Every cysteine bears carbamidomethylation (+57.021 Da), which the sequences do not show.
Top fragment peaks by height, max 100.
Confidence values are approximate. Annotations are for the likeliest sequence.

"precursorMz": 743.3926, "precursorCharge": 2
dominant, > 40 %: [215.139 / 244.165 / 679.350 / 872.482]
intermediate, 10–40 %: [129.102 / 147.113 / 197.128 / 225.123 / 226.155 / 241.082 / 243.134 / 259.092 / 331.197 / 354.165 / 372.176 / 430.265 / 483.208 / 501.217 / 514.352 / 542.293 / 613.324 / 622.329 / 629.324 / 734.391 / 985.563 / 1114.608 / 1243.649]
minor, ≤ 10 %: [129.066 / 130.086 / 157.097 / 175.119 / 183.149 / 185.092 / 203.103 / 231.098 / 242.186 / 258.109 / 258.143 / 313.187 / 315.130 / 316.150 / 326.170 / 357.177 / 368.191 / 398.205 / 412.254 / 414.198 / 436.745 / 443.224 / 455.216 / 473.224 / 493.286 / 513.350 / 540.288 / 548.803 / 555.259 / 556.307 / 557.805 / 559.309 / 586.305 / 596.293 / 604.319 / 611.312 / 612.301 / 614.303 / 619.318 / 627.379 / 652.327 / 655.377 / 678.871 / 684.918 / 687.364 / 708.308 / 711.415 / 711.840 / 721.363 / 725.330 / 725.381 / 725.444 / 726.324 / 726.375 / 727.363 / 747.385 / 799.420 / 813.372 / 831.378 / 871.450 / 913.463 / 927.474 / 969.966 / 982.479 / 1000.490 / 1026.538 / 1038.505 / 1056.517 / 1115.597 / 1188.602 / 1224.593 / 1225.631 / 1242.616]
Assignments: {"147.113": "y1 +K", "244.165": "y2 +P", "331.197": "y3 +S", "430.265": "y4 +V", "559.309": "y5 +E", "687.364": "y6 +Q", "872.482": "y8 +KG", "436.745": "y8++", "985.563": "y9 +L", "493.286": "y9++", "1114.608": "y10 +E", "557.805": "y10++", "1243.649": "y11 +E", "622.329": "y11++", "678.871": "y12++ +I", "243.134": "b2 +Q(+0.98)I", "372.176": "b3 +E", "501.217": "b4 +E", "614.303": "b5 +L", "799.420": "b7 +KG", "927.474": "b8 +Q", "1056.517": "b9 +E", "1242.616": "b11 +VS", "129.102": "y1-H2O", "130.086": "y1-NH3", "226.155": "y2-H2O", "313.187": "y3-H2O", "412.254": "y4-H2O", "726.375": "y7-H2O", "727.363": "y7-NH3", "548.803": "y10-H2O++", "1225.631": "y11-H2O", "613.324": "y11-H2O++", "225.123": "b2-H2O", "354.165": "b3-H2O", "483.208": "b4-H2O", "596.293": "b5-H2O", "1038.505": "b9-H2O", "215.139": "a2", "473.224": "a4", "586.305": "a5", "734.391": "precursor-H2O++", "157.097": "SP-CO internal", "185.092": "SP internal", "231.098": "EE-CO internal", "241.082": "EE-H2O internal", "242.186": "LK internal", "258.109": "QE internal", "259.092": "EE internal", "315.130": "GQE internal", "316.150": "EVS internal", "357.177": "QEV internal", "414.198": "GQEV internal", "443.224": "KGQE internal"}
Best hit: Q(+0.98)IEELKGQEVSPK
Estimated probability: 0.99
Mods: deamidation on Q1 | Molecular formula: C64H108N16O24 | Calculated mass: 1484.7722 Da | Intensity explained: 72% | Cleavages seen: 11 of 12 | From protein: Ubiquitin carboxyl-terminal hydrolase isozyme L1 (UCHL1, P09936) | Protein positions: 66-78 | Species: Homo sapiens | Measured neutral mass: 1484.771 Da

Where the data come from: Species of origin: Homo sapiens. Conditions of this sample: clinical group: histologically normal; time: fetal; material: testis; extract: basic reversed-phase peptide fractionation; method: basic reversed-phase fractionation, LTQ Orbitrap Elite; fraction: 07. Protease: trypsin. Method used for fragmentation: HCD.